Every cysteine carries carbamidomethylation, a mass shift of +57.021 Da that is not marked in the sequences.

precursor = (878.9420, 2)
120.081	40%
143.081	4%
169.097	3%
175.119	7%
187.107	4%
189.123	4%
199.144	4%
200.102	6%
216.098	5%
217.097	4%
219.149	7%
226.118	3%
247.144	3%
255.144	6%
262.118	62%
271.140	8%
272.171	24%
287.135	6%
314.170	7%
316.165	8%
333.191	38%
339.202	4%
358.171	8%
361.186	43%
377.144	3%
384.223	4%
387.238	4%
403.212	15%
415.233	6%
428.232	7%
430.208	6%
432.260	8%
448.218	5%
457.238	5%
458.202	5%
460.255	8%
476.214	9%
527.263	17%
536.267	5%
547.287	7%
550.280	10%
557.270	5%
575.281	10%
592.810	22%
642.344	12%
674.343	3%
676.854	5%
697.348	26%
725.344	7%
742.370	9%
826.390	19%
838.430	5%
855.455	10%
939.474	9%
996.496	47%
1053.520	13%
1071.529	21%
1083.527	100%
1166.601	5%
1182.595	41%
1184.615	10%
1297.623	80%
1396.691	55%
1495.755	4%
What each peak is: y1 +R = 175.119, y2 +P = 272.171, y3 +M = 403.212, y4 +F = 550.280, y5 +F = 697.348, y6 +E = 826.390, y7 +L = 939.474, y8 +G = 996.496, y9 +S = 1083.527, y10 +V = 1182.595, y11 +D = 1297.623, y12 +V = 1396.691, y13 +V = 1495.755, b3 +GGF = 262.118, b4 +V = 361.186, b5 +V = 460.255, b6 +D = 575.281, b7 +V = 674.343, y2-17 = 255.144, b6-18 = 557.270, a4 = 333.191, a5 = 432.260, a6 = 547.287, internal VS-18 = 169.097, internal VS = 187.107, internal VV = 199.144, internal FV-28 = 219.149, internal FV = 247.144, internal VVD = 314.170, immonium F = 120.081
Best candidate: GGFVVDVSGLEFFMPR
Confidence: 0.99
PTMs: none | Chemical formula: C82H121N19O22S | Precursor mass error: +2.3 ppm | Explained intensity: 73% | Cleavages seen: 13 of 15 | Observed mass: 1755.869 Da
Likely interfering peptide: QAAITQEISEIVSGAAAV/2 at m/z 879.47, with y2 = 189.123, b2 = 200.102, b3 = 271.140, b4 = 384.223, b7 = 742.370, b8 = 855.455, b10 = 1071.529, b11 = 1184.615

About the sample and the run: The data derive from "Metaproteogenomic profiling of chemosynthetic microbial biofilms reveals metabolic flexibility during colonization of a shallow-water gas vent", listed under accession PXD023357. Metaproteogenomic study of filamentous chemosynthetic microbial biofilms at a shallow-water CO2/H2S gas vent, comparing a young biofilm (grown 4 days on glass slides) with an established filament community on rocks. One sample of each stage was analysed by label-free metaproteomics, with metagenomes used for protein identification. Conditions of this sample: organism: microbial mat metagenome (Epsilon- and Gammaproteobacteria); material: filamentous microbial biofilm; setting: shallow-water marine gas vent, about 3 m depth; extract: total protein, Laemmli buffer and urea, in-gel trypsin digest; method: label-free nanoLC-MS/MS, C18, Q Exactive HF, data-dependent acquisition. Digest: trypsin.